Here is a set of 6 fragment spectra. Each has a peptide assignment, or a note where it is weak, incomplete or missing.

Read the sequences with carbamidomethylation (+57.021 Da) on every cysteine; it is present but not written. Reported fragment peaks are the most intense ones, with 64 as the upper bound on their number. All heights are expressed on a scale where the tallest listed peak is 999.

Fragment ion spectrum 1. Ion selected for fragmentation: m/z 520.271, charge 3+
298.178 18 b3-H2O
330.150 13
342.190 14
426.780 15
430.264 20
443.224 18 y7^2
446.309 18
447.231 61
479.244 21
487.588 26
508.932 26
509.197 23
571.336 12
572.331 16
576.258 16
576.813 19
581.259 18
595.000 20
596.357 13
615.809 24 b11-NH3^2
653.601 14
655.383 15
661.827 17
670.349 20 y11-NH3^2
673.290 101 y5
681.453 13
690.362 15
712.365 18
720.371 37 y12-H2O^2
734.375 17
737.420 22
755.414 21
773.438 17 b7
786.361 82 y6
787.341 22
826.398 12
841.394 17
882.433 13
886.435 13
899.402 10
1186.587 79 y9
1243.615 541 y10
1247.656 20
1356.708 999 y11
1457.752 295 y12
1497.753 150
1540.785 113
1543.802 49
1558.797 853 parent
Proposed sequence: TTLGSK[+86.0368]VINSCHR (85%)
Matched intensity: 77% | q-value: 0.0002 | From protein: T-complex protein 1 subunit epsilon (Cct5, P80316) | Organism: Mus musculus

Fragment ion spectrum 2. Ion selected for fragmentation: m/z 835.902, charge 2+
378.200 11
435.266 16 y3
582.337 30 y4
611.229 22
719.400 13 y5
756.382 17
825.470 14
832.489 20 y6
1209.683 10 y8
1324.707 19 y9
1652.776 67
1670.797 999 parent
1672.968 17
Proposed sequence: CGEDYK[+86.0368]LHFIFR (40%)

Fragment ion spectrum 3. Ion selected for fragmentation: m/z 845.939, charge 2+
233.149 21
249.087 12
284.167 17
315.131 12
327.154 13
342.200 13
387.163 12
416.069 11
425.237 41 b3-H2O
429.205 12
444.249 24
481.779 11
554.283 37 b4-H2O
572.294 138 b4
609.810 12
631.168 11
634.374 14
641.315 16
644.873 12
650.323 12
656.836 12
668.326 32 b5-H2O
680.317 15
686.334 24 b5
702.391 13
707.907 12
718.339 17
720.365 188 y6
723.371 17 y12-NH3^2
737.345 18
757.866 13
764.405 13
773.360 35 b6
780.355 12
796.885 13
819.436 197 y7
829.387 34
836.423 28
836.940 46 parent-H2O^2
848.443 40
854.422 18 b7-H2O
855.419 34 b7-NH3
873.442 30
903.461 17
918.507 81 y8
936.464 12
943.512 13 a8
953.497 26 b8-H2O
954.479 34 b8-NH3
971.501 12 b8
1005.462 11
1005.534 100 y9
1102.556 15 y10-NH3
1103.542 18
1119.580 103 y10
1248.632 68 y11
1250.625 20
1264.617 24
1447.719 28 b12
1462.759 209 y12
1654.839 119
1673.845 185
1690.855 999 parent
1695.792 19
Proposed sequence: EVK[+86.0368]ENSVVFNNTPK (90%)
Matched intensity: 73% | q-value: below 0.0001 | From protein: Flavin-containing monooxygenase 1 (Fmo1, P50285) | Organism: Mus musculus

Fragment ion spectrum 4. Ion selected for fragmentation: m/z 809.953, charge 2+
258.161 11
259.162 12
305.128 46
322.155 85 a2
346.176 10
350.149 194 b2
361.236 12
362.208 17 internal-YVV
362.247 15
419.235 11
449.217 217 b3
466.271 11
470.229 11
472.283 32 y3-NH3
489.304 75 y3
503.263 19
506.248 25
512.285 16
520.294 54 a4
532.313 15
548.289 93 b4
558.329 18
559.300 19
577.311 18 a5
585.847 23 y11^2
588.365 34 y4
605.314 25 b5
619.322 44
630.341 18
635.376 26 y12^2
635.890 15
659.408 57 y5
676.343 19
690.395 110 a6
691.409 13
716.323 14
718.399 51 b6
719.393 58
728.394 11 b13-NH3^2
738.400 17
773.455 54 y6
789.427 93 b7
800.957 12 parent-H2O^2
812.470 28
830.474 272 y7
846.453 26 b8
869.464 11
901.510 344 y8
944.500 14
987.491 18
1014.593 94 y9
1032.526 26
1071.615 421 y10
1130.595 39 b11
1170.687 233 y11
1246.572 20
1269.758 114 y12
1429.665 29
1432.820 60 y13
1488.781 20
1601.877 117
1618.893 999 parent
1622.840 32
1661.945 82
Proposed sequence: WYVVGLAGNAVQK[+86.0368]K (85%)
Matched intensity: 82% | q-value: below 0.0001

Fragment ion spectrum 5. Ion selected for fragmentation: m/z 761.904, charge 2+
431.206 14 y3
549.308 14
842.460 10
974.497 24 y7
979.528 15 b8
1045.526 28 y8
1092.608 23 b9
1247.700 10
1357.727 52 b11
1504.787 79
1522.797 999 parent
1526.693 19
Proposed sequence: HNLLASK[+86.0368]EIHQF (40%)

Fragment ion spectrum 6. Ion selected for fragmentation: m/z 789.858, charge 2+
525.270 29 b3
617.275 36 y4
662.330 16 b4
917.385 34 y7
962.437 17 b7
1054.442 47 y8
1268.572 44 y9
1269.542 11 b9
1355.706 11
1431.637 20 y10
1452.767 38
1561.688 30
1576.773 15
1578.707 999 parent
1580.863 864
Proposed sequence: FYK[+86.0368]HNADFCYK (40%)

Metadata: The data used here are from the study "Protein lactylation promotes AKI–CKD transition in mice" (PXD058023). Species: Mus musculus. The protease used was trypsin. Instrument | timsTOF Pro. The peak lists were processed by MaxQuant, which moves fragments of known charge to their 1+ m/z.